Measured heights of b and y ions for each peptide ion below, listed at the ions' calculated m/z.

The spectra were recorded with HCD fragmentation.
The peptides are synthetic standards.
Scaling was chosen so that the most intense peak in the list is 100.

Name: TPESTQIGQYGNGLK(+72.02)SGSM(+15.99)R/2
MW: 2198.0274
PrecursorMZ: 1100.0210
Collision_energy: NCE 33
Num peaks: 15
175.119 40 y1
199.108 50 b2
328.150 53 b3
415.182 40 b4
466.208 23 y4
553.240 47 y5
644.289 54 b6
753.356 23 y6
757.373 35 b7
866.440 19 y7
923.461 25 y8
1094.526 50 y10
1257.589 28 y11
1442.669 100 y13
1555.753 39 y14

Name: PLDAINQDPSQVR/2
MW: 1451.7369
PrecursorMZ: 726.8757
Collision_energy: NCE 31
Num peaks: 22
175.119 27 y1
211.144 21 b2
274.187 3 y2
326.171 37 b3
397.208 62 b4
402.246 3 y3
489.278 1 y4
510.292 9 b5
528.775 3 y9^2
586.331 100 y5
624.335 2 b6
678.349 1 y12^2
701.358 9 y6
752.394 3 b7
829.416 8 y7
867.421 8 b8
943.459 49 y8
1056.543 12 y9
1127.580 13 y10
1179.564 2 b11
1242.607 24 y11
1355.691 8 y12

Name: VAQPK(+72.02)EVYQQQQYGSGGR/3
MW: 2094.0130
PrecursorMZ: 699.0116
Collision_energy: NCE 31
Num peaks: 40
171.113 33 b2
175.119 8 y1
232.140 5 y2
289.162 20 y3
298.643 3 y6^2
299.171 47 b3
362.672 1 y7^2
363.195 4 b6^2
376.194 18 y4
396.224 1 b4
412.729 3 b7^2
426.702 2 y8^2
433.215 96 y5
490.731 1 y9^2
494.261 1 b8^2
554.760 2 y10^2
558.290 2 b9^2
596.279 100 y6
596.340 11 b5
622.320 1 b10^2
685.826 1 y12^2
686.349 1 b11^2
724.337 71 y7
750.347 1 y13^2
750.378 1 b12^2
824.451 33 b7
850.405 1 y14^2
852.396 52 y8
860.420 1 b14^2
898.932 10 y15^2
903.936 1 b15^2
932.447 1 b16^2
980.454 36 y9
987.515 12 b8
1108.513 9 y10
1115.573 3 b9
1243.632 2 b10
1271.576 7 y11
1499.687 3 y13
1699.803 1 y14

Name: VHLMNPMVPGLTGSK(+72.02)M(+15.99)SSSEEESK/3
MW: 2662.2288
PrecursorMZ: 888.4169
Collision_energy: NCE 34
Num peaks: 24
147.113 43 y1
234.145 28 y2
237.135 45 b2
346.681 15 b6^2
350.219 43 b3
363.187 10 y3
481.259 8 b4
492.230 21 y4
595.302 100 b5
621.273 10 y5
692.355 8 b6
708.305 20 y6
794.356 6 y14^2
795.337 22 y7
823.395 57 b7
871.393 37 y16^2
882.369 64 y8
922.464 72 b8
1029.404 22 y9
1076.538 8 b10
1229.520 8 y10
1316.552 14 y11
1373.574 22 y12
1474.621 6 y13

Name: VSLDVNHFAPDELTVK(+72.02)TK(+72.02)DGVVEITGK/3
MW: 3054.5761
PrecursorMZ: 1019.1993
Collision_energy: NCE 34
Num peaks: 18
147.113 38 y1
187.108 13 b2
204.134 46 y2
305.182 72 y3
383.198 34 b7^2
418.266 28 y4
547.309 45 y5
646.377 28 y6
765.389 16 b7
802.467 42 y8
917.494 65 y9
983.495 100 b9
1117.610 19 y10
1195.574 33 b11
1218.658 55 y11
1324.617 41 b12
1418.774 24 y12
1637.817 24 b15

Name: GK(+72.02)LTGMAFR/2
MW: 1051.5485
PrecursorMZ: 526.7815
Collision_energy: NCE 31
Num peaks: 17
175.119 12 y1
258.145 91 b2
322.187 4 y2
341.671 1 y6^2
371.229 13 b3
393.224 6 y3
398.213 1 y7^2
472.277 3 b4
498.271 1 y8^2
524.265 6 y4
529.298 1 b5
581.286 30 y5
660.339 1 b6
682.334 86 y6
731.376 1 b7
795.418 100 y7
878.444 1 b8

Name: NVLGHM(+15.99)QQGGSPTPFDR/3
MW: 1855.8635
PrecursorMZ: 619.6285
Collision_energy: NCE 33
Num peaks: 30
175.119 40 y1
214.119 45 b2
267.637 14 y4^2
290.146 5 y2
318.161 3 y5^2
327.203 9 b3
366.687 17 y6^2
398.692 1 b7^2
410.203 2 y7^2
437.214 7 y3
521.283 7 b5
534.267 95 y4
563.259 1 b11^2
635.315 19 y5
668.318 4 b6
732.367 100 y6
737.331 12 y13^2
765.841 9 y14^2
796.377 8 b7
819.400 15 y7
822.383 23 y15^2
876.421 21 y8
924.436 5 b8
933.442 57 y9
981.457 2 b9
1038.479 4 b10
1061.501 16 y10
1125.511 6 b11
1189.560 16 y11
1336.595 7 y12